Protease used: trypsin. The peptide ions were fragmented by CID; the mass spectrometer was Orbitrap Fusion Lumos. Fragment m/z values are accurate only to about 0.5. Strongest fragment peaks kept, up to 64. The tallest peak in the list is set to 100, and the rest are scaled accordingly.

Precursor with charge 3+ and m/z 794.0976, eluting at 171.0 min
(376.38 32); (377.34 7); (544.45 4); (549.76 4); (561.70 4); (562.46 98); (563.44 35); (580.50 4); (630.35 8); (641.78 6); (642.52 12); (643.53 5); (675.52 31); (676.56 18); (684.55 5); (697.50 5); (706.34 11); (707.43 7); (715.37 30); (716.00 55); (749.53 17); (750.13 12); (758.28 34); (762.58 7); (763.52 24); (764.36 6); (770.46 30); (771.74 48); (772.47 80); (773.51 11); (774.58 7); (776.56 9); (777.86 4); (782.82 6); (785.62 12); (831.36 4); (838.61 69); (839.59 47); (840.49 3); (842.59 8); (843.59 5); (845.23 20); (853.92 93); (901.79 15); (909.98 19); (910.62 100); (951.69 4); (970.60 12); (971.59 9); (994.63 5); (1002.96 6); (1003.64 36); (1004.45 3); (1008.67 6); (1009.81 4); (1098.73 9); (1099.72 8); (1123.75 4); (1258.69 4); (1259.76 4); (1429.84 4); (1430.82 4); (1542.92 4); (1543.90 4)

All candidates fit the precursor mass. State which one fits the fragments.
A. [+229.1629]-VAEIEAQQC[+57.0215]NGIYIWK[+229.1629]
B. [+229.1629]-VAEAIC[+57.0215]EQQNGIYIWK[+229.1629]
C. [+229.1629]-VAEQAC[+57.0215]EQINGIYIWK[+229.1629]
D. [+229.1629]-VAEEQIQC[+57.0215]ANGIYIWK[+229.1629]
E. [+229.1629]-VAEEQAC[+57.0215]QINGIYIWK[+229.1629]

A, i.e. [+229.1629]-VAEIEAQQC[+57.0215]NGIYIWK[+229.1629].

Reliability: very strong
Ion assignments:
376.38 y1
377.34 y1 iso1
544.45 y2-H2O
562.46 y2
563.44 y2 iso1
642.52 b4
643.53 b4 iso1
675.52 y3
676.56 y3 iso1
706.34 y9(2+) or b11-H2O(2+)
715.37 b11(2+)
771.74 b12(2+)
838.61 y4
839.59 y4 iso1
842.59 b6
843.59 b6 iso1
853.92 b13(2+)
909.98 b14(2+)
951.69 y5
970.60 b7
971.59 b7 iso1
1008.67 y6
1009.81 y6 iso1
1098.73 b8
1258.69 b9
1259.76 b9 iso1
1429.84 b11
1430.82 b11 iso1
1542.92 b12